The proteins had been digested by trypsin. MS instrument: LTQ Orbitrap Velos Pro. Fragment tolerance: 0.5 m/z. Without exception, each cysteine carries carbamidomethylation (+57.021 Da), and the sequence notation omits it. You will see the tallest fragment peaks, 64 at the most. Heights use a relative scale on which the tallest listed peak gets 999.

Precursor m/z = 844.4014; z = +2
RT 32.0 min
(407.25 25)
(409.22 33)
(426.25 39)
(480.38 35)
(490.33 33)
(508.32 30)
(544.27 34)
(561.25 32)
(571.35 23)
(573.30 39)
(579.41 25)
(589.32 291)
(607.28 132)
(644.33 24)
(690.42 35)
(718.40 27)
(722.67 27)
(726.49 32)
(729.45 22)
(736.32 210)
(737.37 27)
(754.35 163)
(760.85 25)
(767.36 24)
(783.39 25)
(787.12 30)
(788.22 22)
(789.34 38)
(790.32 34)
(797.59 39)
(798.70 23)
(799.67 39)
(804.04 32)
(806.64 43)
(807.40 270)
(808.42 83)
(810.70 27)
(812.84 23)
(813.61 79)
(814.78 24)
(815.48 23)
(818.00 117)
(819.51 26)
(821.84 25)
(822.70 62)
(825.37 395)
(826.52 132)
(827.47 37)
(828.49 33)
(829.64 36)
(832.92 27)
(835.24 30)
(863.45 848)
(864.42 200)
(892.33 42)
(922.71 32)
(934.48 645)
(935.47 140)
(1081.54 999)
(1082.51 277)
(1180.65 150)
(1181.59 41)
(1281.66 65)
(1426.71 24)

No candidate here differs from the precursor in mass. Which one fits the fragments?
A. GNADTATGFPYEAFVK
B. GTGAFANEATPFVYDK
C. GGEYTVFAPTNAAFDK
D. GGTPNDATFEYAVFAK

Candidate C, GGEYTVFAPTNAAFDK. Matched b and y ion counts: 3 for A, 3 for B, 17 for C and 4 for D.

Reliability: 99%
Ion assignments:
409.22 y3
863.45 y8
934.48 y9
1081.54 y10
1180.65 y11
1281.66 y12
407.25 b4
508.32 b5
607.28 b6
754.35 b7
825.37 b8
490.33 b5-18
589.32 b6-18
736.32 b7-18
807.40 b8-18
808.42 b8-18+i
826.52 b8+i
864.42 y8+i
935.47 y9+i
1082.51 y10+i
1181.59 y11+i